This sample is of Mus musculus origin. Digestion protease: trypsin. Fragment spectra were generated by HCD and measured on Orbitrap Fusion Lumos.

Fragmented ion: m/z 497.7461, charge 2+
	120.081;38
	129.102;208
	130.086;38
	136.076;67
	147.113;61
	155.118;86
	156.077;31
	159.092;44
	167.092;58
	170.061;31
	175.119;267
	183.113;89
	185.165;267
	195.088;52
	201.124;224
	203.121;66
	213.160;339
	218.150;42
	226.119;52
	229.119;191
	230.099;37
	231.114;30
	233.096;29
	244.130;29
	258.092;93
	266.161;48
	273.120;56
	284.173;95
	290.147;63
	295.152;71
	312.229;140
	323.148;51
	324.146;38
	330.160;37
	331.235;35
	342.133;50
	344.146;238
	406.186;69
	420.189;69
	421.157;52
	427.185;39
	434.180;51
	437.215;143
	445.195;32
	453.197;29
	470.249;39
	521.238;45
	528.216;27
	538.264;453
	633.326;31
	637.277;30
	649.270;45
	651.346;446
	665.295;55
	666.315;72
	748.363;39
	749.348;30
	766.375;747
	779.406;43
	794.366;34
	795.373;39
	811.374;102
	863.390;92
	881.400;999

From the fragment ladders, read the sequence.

The precursor, m/z 497.7461 with charge state 2+, has neutral mass 993.478 Da.

We read the y series from the C-terminus, starting from water plus a proton (19.018):
y1 175.119: +156.101 = R
y2 290.147: +115.028 = D
y3 437.215: +147.068 = F
y4 538.264: +101.049 = T
y5 651.346: +113.082 = L/I
y6 766.375: +115.029 = D
y7 881.400: +115.025 = D
Subtract the last y ion from the whole peptide (MH+): 113.08 = L/I

b fragments, read from the N-terminus, starting with one proton (1.007):
b2 229.119: +228.112 = a gap, perhaps D + L/I, or E + V, or M + P
b3 344.146: +115.027 = D

Matched to IDDLTFDR, 993.477 Da calc. The masses do not tell L from I, so that choice is not read from the ladders.

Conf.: very high
Peak assignments:
* 175.119 = y1
* 290.147 = y2
* 437.215 = y3
* 538.264 = y4
* 651.346 = y5
* 766.375 = y6
* 881.400 = y7
* 229.119 = b2
* 344.146 = b3
* 273.120 = y2-NH3
* 420.189 = y3-NH3
* 521.238 = y4-NH3
* 748.363 = y6-H2O
* 749.348 = y6-NH3
* 863.390 = y7-H2O
* 201.124 = a2
* 445.195 = int DDLT
* 120.081 = imm. F